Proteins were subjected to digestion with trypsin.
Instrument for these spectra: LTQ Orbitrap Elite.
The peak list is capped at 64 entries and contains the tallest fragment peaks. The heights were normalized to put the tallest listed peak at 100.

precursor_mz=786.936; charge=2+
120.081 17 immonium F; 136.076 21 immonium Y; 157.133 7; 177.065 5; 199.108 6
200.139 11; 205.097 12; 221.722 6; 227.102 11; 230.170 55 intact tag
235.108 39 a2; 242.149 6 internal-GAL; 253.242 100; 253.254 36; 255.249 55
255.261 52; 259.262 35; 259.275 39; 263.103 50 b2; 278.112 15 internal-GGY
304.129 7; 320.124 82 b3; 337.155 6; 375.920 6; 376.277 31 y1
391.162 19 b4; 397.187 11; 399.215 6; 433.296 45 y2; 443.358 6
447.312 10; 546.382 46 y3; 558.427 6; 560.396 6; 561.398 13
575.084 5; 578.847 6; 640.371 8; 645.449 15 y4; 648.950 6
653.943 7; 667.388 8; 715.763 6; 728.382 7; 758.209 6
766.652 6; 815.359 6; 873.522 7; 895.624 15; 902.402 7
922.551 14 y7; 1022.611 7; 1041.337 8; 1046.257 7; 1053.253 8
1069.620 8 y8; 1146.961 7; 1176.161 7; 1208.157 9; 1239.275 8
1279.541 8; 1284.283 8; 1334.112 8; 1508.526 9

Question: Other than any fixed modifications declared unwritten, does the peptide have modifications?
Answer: Yes, the peptide is modified: a TMT 6/10/11-plex tag on K13.

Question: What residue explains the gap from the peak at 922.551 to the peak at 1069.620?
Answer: They sit 147.069 apart, and that matches phenylalanine (F) (residue mass 147.068).

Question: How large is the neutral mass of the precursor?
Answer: Result 1571.857 Da; calc: (m/z − 1.00728) × 2.

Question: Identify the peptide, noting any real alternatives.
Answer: DFGALFGGYVIGK[+229.1629] (prob. 0.99)

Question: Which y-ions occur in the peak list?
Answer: y1, y2, y3, y4, y7 and y8.

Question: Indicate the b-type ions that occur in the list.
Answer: b2, b3 and b4.

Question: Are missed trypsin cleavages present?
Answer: Zero.